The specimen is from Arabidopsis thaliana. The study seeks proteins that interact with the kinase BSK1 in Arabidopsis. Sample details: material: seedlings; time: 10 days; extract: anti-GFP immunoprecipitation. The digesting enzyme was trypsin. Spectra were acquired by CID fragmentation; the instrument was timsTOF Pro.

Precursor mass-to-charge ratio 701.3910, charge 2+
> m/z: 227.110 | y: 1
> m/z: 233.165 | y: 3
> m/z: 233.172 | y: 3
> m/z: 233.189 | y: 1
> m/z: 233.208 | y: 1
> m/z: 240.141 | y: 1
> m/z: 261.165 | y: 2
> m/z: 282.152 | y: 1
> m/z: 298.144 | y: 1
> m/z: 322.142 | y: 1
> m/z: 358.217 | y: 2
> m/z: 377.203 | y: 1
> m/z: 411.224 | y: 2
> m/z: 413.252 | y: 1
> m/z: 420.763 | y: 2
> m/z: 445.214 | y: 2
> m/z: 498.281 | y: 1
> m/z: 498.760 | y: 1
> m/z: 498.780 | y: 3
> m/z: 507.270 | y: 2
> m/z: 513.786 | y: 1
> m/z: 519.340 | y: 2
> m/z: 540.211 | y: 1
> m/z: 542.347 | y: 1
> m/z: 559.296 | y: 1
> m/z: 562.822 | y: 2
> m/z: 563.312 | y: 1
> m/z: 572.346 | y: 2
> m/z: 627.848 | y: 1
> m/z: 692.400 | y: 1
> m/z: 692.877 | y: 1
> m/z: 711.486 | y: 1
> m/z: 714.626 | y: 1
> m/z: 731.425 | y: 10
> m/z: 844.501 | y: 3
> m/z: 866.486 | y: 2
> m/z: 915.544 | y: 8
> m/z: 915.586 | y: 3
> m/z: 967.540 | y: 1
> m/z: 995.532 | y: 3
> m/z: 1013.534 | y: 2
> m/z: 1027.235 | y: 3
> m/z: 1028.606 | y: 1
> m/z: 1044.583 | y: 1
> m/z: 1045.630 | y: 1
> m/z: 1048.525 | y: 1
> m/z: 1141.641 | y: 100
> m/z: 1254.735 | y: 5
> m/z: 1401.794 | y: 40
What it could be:
1. FIPEAIGREIEK	99%
Formula: C64H104N16O19
Measured neutral mass: 1400.767 Da
Residues the ladder does not order: G7-E9, I10-K12
Peak annotations:
- 1141.641: y10
- 1401.794: precursor
- 731.425: y6
- 915.544: y8
- 1254.735: y11
- 995.532: b9-H2O
- 233.165: a2
- 844.501: y7
- 507.270: b9++
- 866.486: b8-H2O
- 261.165: b2
- 1013.534: b9
- 358.217: b3
- 1044.583: y9
- 498.281: b9-H2O++
- 298.144: int(PEA)
- 498.760: b9-NH3++
- 513.786: y9-H2O++
- 627.848: y11++
- 692.877: precursor-NH3++
- 692.400: precursor-H2O++